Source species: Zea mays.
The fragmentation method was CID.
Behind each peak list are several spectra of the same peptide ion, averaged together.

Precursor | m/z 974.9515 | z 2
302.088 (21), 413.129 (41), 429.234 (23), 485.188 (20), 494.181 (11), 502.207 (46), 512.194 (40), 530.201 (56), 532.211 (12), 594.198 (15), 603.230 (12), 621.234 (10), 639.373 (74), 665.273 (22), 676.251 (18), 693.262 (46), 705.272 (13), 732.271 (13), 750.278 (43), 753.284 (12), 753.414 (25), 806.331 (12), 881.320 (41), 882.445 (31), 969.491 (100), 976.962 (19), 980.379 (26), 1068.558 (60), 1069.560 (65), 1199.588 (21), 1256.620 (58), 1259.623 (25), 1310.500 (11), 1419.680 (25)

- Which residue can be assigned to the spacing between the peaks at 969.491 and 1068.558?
  Taking the difference yields 99.067, in agreement with valine (V), residue mass 99.068.

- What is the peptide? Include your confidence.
  - EGDEVYGMVSENPLQGPK, probability 0.99

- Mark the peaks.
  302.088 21 b_3
413.129 41 b_4-H2O
429.234 23 y_4
485.188 20 unassigned
494.181 11 unassigned
502.207 46 a_5
512.194 40 b_5-H2O
530.201 56 b_5
532.211 12 unassigned
594.198 15 unassigned
603.230 12 unassigned
621.234 10 unassigned
639.373 74 y_6
665.273 22 a_6
676.251 18 unassigned
693.262 46 b_6
705.272 13 unassigned
732.271 13 b_7-H2O
750.278 43 b_7
753.284 12 unassigned
753.414 25 y_7
806.331 12 unassigned
881.320 41 b_8
882.445 31 y_8
969.491 100 y_9
976.962 19 unassigned
980.379 26 b_9
1068.558 60 y_10
1069.560 65 y_10 M+1
1199.588 21 y_11
1256.620 58 y_12
1259.623 25 unassigned
1310.500 11 b_12
1419.680 25 y_13

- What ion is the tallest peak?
  The signal at m/z 969.491 corresponds to y_9, namely the last 9 residues (SENPLQGPK), charge 1+.

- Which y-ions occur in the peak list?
  y4, y6, y7, y8, y9, y10, y11, y12 and y13.